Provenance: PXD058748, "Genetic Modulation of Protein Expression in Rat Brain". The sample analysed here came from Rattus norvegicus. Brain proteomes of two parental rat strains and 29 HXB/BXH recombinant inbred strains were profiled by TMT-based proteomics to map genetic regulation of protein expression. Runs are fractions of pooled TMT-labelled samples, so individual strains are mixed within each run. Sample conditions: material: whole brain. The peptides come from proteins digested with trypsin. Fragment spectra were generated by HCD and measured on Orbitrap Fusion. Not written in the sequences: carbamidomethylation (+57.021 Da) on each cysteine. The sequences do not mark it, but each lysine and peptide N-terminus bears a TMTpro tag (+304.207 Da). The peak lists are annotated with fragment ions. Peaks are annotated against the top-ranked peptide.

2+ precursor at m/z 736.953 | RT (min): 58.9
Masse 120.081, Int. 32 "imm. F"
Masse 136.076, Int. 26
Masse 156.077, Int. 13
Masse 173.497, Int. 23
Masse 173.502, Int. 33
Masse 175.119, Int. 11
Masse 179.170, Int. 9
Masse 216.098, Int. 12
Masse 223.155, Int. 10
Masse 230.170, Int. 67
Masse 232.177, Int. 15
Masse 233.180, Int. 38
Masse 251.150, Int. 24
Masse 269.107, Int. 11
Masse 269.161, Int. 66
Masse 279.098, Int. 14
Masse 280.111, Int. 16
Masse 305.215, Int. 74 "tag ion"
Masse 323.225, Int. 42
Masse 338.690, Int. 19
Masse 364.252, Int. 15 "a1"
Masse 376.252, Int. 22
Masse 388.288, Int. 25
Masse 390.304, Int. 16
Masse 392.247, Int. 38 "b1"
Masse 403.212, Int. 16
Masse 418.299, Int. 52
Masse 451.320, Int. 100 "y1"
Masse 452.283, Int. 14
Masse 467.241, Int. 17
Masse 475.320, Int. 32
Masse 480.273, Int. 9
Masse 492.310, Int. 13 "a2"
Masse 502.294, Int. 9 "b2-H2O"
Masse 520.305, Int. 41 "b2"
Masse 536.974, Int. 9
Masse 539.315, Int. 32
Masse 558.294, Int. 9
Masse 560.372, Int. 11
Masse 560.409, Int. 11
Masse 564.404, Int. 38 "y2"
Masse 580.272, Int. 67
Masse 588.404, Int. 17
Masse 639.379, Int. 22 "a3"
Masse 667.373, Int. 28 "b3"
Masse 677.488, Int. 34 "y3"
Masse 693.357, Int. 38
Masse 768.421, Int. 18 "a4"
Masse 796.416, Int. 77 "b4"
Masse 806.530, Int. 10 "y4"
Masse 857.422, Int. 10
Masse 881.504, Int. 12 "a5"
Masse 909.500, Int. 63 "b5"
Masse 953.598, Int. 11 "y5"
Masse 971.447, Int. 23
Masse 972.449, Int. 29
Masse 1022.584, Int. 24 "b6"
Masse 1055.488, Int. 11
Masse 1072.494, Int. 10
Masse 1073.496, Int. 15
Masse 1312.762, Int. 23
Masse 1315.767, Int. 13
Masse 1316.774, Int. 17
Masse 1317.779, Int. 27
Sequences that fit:
* SQFEILK (confidence 0.50)
* SQFELLK (confidence 0.50)
Precursor neutral mass: 1471.891 Da